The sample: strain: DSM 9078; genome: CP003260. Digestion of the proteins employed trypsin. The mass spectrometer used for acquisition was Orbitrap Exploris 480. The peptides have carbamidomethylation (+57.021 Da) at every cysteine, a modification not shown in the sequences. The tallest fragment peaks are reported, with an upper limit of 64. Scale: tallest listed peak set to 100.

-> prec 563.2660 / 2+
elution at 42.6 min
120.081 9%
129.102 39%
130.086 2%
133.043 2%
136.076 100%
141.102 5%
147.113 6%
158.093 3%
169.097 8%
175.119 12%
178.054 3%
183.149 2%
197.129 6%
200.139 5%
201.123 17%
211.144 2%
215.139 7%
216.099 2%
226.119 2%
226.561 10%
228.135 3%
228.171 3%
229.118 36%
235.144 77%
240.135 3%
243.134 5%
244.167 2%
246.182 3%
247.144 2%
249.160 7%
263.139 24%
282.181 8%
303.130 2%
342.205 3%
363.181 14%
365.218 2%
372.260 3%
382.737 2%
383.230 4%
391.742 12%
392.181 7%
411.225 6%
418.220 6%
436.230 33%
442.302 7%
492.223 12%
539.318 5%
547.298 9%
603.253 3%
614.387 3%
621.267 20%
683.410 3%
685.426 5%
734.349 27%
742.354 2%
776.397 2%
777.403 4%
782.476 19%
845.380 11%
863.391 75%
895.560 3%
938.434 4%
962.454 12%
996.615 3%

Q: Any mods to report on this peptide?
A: Modifications to report: none.

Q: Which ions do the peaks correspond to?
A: y1 = 175.119, y3 = 363.181, y4 = 492.223, y5 = 621.267, y6 = 734.349, y7 = 863.391, y8 = 962.454, b2 = 263.139, b3 = 392.181, y1-NH3 = 158.093, y5-H2O = 603.253, y7-H2O = 845.380, a2 = 235.144, VE-CO internal = 201.123, EI-CO internal = 215.139, VE internal = 229.118, EI internal = 243.134, VEI internal = 342.205, imm Y = 136.076

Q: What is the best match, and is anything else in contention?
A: YVEIEEGMR
ID confidence: 0.99

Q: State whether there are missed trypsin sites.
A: No site was missed.

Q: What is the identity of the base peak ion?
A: The peak at m/z 136.076 is imm Y: the immonium ion of tyrosine.

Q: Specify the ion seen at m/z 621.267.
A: m/z 621.267 is labelled y5, which refers to the last 5 residues (EEGMR), charge 1+.